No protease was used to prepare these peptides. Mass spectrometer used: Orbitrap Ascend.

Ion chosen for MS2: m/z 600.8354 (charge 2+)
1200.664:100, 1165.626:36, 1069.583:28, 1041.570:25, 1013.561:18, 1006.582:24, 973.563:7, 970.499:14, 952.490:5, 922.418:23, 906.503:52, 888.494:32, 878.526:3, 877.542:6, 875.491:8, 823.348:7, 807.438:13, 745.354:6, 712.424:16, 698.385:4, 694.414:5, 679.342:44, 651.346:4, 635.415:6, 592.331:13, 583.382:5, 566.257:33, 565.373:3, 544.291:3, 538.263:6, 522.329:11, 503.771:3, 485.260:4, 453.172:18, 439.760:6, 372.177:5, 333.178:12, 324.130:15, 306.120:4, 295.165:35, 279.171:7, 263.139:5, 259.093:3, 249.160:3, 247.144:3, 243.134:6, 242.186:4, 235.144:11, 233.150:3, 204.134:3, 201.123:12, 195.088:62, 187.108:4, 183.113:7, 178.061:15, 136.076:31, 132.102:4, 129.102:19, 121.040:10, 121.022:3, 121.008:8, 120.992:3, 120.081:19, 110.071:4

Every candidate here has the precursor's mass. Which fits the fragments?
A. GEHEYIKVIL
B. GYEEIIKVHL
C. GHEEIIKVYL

Answer: C
b and y ions matched to peaks: 5 for A, 2 for B and 13 for C.

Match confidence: 99%
Marked peaks: {"110.071": "Imm-H", "132.102": "y1", "136.076": "Imm-Y", "195.088": "b2", "235.144": "internal VY-CO", "242.186": "internal IK", "243.134": "internal EI", "259.093": "internal EE", "263.139": "internal VY", "295.165": "y2", "306.120": "b3-H2O", "324.130": "b3", "372.177": "internal EEI", "453.172": "b4", "485.260": "internal EEII", "522.329": "y4", "538.263": "a5", "566.257": "b5", "635.415": "y5", "651.346": "a6", "679.342": "b6", "807.438": "b7", "877.542": "y7", "888.494": "b8-H2O", "906.503": "b8", "1006.582": "y8", "1200.664": "precursor"}